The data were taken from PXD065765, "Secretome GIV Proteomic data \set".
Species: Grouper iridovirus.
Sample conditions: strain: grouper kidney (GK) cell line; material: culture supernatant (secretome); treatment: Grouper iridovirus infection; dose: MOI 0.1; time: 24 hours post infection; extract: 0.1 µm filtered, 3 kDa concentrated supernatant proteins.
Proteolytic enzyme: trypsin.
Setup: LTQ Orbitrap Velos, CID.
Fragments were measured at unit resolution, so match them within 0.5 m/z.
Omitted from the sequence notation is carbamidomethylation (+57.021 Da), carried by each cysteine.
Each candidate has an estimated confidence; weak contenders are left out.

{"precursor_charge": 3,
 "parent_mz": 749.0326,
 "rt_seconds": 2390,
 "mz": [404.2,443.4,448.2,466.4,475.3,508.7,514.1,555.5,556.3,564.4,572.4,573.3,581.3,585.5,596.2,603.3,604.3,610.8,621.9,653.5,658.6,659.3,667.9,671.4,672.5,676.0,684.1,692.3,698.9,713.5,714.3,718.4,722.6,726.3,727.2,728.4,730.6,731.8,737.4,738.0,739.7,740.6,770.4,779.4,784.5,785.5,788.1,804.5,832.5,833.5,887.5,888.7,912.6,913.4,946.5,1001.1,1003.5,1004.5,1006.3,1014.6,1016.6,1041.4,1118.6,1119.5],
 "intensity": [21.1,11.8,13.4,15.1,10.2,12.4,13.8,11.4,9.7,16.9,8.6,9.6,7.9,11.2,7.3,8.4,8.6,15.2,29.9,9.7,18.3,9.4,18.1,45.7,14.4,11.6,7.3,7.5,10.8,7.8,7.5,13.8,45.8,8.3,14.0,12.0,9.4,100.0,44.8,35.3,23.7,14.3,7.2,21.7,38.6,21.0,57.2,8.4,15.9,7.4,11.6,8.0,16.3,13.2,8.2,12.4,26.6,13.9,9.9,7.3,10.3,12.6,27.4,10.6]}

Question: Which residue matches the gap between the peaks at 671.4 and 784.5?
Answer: Gap 113.1: leucine or isoleucine (L/I), residue mass 113.1.

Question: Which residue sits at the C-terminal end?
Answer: Lysine, K.

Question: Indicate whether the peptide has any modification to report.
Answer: No modifications to list.

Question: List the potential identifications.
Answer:
1. VKDQTVIQNTDGNNNEAWAK (99%)

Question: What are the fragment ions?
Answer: y3 at 404.2, a4 at 443.4, y4 at 475.3, b10++ at 564.4, b5 at 572.4, y5 at 604.3, b11++ at 621.9, b6 at 671.4, b6 iso1 at 672.5, y6 at 718.4, y13++ at 731.8, b7 at 784.5, b7 iso1 at 785.5, y14++ at 788.1, y7 at 832.5, y7 iso1 at 833.5, b8 or b17-H2O++ at 912.6, y8 at 946.5, y9 at 1003.5, y9 iso1 at 1004.5, b18++ at 1014.6, y10 at 1118.6, y10 iso1 at 1119.5

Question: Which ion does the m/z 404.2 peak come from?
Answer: The annotation at m/z 404.2 is y3, which stands for the last 3 residues (WAK), charge 1+.

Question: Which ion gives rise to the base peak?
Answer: The identity of the m/z 731.8 peak is y13++: the last 13 residues (QNTDGNNNEAWAK), charge 2+.

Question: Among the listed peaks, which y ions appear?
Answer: y3, y4, y5, y6, y7, y8, y9, y10, y13 and y14.